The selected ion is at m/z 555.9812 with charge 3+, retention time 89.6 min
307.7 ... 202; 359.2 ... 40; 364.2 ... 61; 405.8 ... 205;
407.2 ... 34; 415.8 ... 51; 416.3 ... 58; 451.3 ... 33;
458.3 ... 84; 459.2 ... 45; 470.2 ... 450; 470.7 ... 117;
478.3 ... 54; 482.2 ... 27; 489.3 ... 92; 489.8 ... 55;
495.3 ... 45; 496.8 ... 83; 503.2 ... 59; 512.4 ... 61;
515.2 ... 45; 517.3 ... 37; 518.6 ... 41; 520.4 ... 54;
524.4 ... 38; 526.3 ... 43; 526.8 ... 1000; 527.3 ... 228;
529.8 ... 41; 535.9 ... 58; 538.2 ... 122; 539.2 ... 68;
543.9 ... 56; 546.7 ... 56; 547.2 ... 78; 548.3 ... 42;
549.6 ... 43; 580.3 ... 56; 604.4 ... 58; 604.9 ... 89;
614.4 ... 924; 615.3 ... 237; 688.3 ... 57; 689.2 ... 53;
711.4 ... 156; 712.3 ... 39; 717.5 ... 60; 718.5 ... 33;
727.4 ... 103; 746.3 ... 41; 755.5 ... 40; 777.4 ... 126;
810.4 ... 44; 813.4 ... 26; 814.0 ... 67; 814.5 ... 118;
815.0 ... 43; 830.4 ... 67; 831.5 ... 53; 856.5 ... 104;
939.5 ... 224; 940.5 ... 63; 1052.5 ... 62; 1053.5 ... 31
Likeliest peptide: [+304.2071]-FGAMVEIPSAALR (0.99)
Modifications: a TMTpro tag on the N-terminus
Calculated mass: 1664.9245 Da
Precursor error: -1.6 ppm
Cleavages seen: 7 of 12
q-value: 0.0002
Order not shown by the fragments: F1-A3, S9-A10, A11-R13
Explained peaks:
ion	m/z
y6++	307.7
y3	359.2
y7++	364.2
b5++	405.8
b6++	470.2
y9++	478.3
y5	517.3
b7++	526.8
y10++	543.9
b3	580.3
y6	614.4
y6 M+1	615.3
b4	711.4
b4 M+1	712.3
y7	727.4
b5	810.4
y8	856.5
b6	939.5
b6 M+1	940.5
b7	1052.5
b7 M+1	1053.5

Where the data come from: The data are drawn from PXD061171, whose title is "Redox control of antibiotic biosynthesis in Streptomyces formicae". Organism: Streptomyces formicae. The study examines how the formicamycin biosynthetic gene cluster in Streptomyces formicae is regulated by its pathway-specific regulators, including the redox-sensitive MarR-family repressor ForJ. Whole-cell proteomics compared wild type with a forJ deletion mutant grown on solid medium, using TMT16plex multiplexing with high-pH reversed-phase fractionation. Recorded for this sample: material: whole-cell biomass; medium: SFM agar; time: 5 days growth. The peptides come from proteins digested with trypsin. The instrument in this experiment was Orbitrap Eclipse; ions were fragmented by CID. Fragment masses are of low resolution, good to about 0.5 m/z.